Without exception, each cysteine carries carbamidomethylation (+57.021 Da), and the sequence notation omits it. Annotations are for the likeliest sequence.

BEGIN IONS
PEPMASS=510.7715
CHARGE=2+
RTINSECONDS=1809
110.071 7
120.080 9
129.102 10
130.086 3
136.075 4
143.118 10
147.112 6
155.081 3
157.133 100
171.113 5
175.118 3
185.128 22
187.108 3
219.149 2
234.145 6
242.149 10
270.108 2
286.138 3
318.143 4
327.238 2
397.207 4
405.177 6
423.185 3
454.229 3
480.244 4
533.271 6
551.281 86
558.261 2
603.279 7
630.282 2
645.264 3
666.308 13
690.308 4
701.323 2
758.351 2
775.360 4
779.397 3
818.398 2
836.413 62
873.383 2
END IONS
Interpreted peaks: 147.11 y1 +K; 234.15 y2 +S; 397.21 y3 +Y; 454.23 y4 +G; 551.28 y5 +P; 666.31 y6 +D; 779.40 y7 +I; 836.41 y8 +G; 185.13 b2 +AI; 242.15 b3 +G; 129.10 y1-H2O; 130.09 y1-NH3; 533.27 y5-H2O; 818.40 y8-H2O; 157.13 a2; 143.12 internal-IG-CO; 155.08 internal-PG; 171.11 internal-IG; 270.11 internal-DPG; 286.14 internal-GID; 318.14 internal-PGY; 405.18 internal-PGYS; 136.08 imm. Y
Rank 1: AIGIDPGYSK [99%]
Molecular formula: C46H73N11O15; Theoretical neutral mass: 1019.5288 Da; Error: -0.3 ppm; Explained intensity: 86%; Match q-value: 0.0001; Source protein: Small glutamine-rich tetratricopeptide repeat-containing protein alpha (Sgta, Q8BJU0); Residues: 152-161; Observed mass: 1019.528 Da; Residues whose order the peaks leave open: A1-I2

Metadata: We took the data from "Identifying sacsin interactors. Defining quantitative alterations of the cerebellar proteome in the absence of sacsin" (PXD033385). The study's record names Homo sapiens and Mus musculus. Sample conditions: strain: C57BL/6; material: cerebellum; genotype: wild type; extract: whole tissue lysate (8 M urea); method: Orbitrap Exploris 480. Protease used: trypsin. Fragmentation was done with HCD.